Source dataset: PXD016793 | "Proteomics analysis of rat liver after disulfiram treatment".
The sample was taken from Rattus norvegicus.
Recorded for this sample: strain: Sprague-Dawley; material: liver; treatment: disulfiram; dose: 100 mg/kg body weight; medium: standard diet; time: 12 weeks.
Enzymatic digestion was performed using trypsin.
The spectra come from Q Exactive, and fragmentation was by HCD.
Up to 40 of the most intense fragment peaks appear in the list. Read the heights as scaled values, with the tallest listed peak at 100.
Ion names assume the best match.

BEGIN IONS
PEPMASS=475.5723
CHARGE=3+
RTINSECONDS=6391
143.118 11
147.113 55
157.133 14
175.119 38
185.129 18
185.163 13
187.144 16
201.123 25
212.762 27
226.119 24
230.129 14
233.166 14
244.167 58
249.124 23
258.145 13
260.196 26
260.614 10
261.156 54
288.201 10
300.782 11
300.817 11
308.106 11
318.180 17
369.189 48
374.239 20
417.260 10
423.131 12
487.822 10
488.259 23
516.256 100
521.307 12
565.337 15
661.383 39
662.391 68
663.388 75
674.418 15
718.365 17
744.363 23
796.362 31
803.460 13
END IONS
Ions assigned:
147.11 → y1 +K
261.16 → y2 +N
374.24 → y3 +L
521.31 → y4 +F
796.36 → y6 +DC[+57.0215]
369.19 → b3 +PRD
516.26 → b4 +F
744.36 → b6 +ID
488.26 → a4
423.13 → int. DC[+57.0215]F
Interpretation: PRDFIDC[+57.0215]FLNK [0.99]
PTMs: carbamidomethylation on C7
Elemental formula: C64H97N17O18S
Monoisotopic mass: 1423.6918 Da
Precursor error: +2.3 ppm
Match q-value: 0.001
Protein match: Cytochrome P450 2C11 (Cyp2c11, P08683)
Species: Rattus norvegicus
Observed mass: 1423.695 Da
Cleavage: one end was not made by the enzyme